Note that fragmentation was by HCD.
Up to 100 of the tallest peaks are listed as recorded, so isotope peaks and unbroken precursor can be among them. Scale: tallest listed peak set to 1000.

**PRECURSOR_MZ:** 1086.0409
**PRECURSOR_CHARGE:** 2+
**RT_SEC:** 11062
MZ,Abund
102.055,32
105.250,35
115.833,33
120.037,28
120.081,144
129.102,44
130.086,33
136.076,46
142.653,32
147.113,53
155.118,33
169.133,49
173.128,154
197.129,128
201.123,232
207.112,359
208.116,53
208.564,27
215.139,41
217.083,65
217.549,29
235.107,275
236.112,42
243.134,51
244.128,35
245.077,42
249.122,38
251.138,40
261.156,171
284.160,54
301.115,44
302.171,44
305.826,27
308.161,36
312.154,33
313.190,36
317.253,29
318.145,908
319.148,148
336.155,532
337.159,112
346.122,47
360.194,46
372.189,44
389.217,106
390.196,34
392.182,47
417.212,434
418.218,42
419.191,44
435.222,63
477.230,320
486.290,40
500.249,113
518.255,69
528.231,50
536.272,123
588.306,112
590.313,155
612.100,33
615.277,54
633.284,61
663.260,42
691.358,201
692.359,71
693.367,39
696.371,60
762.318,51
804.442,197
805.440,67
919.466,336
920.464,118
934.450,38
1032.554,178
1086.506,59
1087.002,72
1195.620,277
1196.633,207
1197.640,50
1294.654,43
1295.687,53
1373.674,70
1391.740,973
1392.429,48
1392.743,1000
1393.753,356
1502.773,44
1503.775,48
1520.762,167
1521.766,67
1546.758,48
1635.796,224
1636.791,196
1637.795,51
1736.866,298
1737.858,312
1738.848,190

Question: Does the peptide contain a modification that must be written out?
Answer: No, none.

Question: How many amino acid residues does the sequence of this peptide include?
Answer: 19 residues.

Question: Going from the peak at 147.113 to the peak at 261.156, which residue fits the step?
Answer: Gap of 114.043 observed, consistent with residue mass 114.043 for asparagine (N).

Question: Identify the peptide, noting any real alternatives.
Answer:
1. SFTVTDEPVYIDLTLSENK, confident

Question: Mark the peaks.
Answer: 102.055 imm. E, 120.081 imm. F, 129.102 y1-H2O, 130.086 y1-NH3, 136.076 imm. Y, 147.113 y1, 169.133 internal PV-CO, 173.128 internal TV-CO, 197.129 internal PV, 201.123 internal TV, 207.112 a2, 208.116 a2 isotope, 215.139 internal LT, 217.083 internal TD, 235.107 b2, 236.112 b2 isotope, 244.128 y2-NH3, 245.077 internal DE, 249.122 internal FT, 261.156 y2, 284.160 internal TVT-H2O, 302.171 internal TVT, 308.161 a3, 318.145 b3-H2O, 319.148 b3-H2O isotope, 336.155 b3, 337.159 b3 isotope, 346.122 internal TDE, 372.189 y3-H2O, 390.196 y3, 392.182 internal YID, 417.212 b4-H2O, 418.218 b4-H2O isotope, 435.222 b4, 477.230 y4, 518.255 b5-H2O, 536.272 b5, 590.313 y5, 633.284 b6-H2O, 691.358 y6, 692.359 y6 isotope, 693.367 y6 2nd isotope, 696.371 y12 2+, 762.318 b7-H2O, 804.442 y7, 805.440 y7 isotope, 919.466 y8, 920.464 y8 isotope, 1032.554 y9, 1195.620 y10, 1196.633 y10 isotope, 1197.640 y10 2nd isotope, 1391.740 y12, 1392.743 y12 isotope, 1393.753 y12 2nd isotope, 1502.773 y13-H2O, 1503.775 y13-NH3, 1520.762 y13, 1521.766 y13 isotope, 1635.796 y14, 1636.791 y14 isotope, 1637.795 y14 2nd isotope, 1736.866 y15, 1737.858 y15 isotope, 1738.848 y15 2nd isotope